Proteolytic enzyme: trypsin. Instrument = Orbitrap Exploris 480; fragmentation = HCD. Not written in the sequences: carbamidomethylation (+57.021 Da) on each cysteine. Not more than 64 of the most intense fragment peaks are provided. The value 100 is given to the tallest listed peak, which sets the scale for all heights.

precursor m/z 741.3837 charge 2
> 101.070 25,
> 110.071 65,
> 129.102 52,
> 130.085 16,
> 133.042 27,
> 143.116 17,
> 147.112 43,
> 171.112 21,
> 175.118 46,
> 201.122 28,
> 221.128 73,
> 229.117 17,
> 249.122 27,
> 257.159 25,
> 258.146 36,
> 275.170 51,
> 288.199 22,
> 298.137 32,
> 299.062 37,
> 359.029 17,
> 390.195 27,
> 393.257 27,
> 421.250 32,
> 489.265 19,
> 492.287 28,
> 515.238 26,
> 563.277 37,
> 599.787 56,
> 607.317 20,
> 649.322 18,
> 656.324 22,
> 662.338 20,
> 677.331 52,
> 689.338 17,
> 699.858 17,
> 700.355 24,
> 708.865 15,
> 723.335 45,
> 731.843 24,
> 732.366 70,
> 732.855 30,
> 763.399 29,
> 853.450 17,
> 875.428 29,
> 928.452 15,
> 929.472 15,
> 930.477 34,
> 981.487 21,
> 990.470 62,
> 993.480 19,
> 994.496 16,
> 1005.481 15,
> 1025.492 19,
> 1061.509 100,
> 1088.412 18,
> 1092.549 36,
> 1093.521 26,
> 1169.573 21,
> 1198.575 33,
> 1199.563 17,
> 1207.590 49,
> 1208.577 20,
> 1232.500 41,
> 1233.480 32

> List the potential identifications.
GILHADGVTEVDQK
Confidence: 99%
Alternative assignments: none

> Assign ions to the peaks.
147.112 -> y(1); 275.170 -> y(2); 390.195 -> y(3); 489.265 -> y(4); 990.470 -> y(9); 1061.509 -> y(10); 1198.575 -> y(11); 599.787 -> y(11)++; 656.324 -> y(12)++; 171.112 -> b(2); 421.250 -> b(4); 492.287 -> b(5); 607.317 -> b(6); 763.399 -> b(8); 1092.549 -> b(11); 1207.590 -> b(12); 129.102 -> y(1)-H2O; 130.085 -> y(1)-NH3; 257.159 -> y(2)-H2O; 258.146 -> y(2)-NH3; 143.116 -> a(2); 393.257 -> a(4); 732.366 -> precursor-H2O++; 201.122 -> internal VT; 229.117 -> internal EV; 101.070 -> Q immonium; 110.071 -> H immonium

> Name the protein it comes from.
Transcriptional regulator and PTS-dependent dihydroxyacetone kinase, fusion protein (RL1751, Q1MIG4, Rhizobium johnstonii), residues 332 to 345; it is shared, with other genes numbering 1.

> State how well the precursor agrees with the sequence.
The mass error is +0.5 ppm, as the calculated m/z is 741.3834.

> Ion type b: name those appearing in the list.
b2, b4, b5, b6, b8, b11 and b12.

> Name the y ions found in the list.
y1, y2, y3, y4, y9, y10, y11 and y12.